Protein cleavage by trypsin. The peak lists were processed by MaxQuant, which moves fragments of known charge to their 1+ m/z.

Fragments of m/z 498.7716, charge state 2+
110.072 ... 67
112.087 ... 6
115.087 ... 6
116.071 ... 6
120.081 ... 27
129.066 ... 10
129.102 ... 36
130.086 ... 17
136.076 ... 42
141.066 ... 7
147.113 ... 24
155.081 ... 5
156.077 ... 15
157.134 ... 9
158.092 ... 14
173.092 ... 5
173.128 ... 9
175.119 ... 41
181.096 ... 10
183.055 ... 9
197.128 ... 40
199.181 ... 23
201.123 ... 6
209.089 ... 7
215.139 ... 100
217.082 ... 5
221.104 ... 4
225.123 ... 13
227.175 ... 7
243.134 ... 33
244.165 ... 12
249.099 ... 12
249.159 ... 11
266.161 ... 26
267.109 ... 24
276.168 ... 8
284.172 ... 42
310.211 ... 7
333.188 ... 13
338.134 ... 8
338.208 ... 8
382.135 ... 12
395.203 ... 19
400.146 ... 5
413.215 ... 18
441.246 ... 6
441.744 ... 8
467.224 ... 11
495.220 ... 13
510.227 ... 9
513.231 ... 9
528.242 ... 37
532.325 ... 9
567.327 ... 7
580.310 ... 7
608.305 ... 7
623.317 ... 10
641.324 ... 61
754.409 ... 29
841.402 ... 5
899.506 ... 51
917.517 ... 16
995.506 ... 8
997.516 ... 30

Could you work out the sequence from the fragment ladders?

Neutral mass 995.529 Da (precursor m/z 498.7716, 2+).

y ladder, read from the C-terminal end, beginning with water plus a proton (19.018):
y1 147.113: +128.095 = K
y2 284.172: +137.059 = H
y3 413.215: +129.043 = E
y4 528.242: +115.027 = D
y5 641.324: +113.082 = L/I
y6 754.409: +113.085 = L/I
The whole peptide (MH+) lies 242.13 above the last y ion, matching maybe E + L/I, or K + N; order not shown

These steps get as far as [gap 242.13]LLDEHK, leaving the gaps open. Read L as L or I.

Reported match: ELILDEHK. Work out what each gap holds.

242.13 = EL (calculated 242.127)
Whole peptide: calculated 995.529 Da, measured 995.529.

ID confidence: high
Identified fragments: 147.113: y1 +K, 284.172: y2 +H, 413.215: y3 +E, 528.242: y4 +D, 641.324: y5 +L, 754.409: y6 +I, 243.134: b2 +EL, 129.102: y1-H2O, 130.086: y1-NH3, 266.161: y2-H2O, 395.203: y3-H2O, 510.227: y4-H2O, 623.317: y5-H2O, 225.123: b2-H2O, 338.208: b3-H2O, 215.139: a2, 199.181: int. LI-CO, 227.175: int. LI, 249.099: int. EH-H2O, 267.109: int. EH, 382.135: int. DEH, 495.220: int. LDEH, 110.072: imm. H